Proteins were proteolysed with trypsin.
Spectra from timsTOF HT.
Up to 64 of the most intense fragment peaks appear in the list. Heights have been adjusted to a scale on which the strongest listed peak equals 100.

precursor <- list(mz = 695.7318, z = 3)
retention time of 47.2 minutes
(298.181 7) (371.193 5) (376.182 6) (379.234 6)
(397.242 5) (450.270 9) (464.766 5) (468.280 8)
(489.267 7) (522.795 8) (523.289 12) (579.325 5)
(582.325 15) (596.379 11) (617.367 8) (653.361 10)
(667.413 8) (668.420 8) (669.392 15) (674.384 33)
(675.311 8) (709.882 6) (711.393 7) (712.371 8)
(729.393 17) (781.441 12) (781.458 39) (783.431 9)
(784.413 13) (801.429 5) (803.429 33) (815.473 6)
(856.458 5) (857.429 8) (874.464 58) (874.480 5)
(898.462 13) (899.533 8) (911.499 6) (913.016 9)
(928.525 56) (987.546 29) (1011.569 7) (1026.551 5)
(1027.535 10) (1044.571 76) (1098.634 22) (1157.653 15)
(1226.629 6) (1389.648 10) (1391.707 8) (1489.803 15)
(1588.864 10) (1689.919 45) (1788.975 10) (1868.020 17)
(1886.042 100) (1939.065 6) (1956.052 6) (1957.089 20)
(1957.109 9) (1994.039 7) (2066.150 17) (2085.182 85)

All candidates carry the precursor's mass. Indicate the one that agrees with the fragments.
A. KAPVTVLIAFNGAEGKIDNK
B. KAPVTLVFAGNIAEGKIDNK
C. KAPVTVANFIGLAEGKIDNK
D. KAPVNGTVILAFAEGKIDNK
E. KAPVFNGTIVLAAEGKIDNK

Best fit: C
Looking at matched b and y ions, we get 15 for A, 15 for B, 25 for C, 12 for D and 16 for E.

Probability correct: 99%
Ions assigned: 1886.04 y18, 2085.18 p, 1044.57 y10, 874.46 y8, 928.53 b9, 1689.92 y16, 781.46 b8, 803.43 y7, 674.38 y6, 987.55 y9, 1098.63 b11, 1957.09 y19, 1868.02 y18-H2O, 1489.80 y14, 582.33 internal PVTVAN, 1157.65 y11, 596.38 b6, 1788.98 y17, 1027.54 y10-NH3, 1588.86 y15, 913.02 b18++, 617.37 y5, 857.43 y8-NH3, 468.28 internal PVTVA, 667.41 b7, 489.27 y4, 911.50 b9-NH3, 709.88 y13++, 376.18 y3, 379.23 b4-NH3, 1939.07 b19, 371.19 internal GLAE, 397.24 internal PVTV, 464.77 b9++, 856.46 y8-H2O, 579.33 y11++, 1026.55 y10-H2O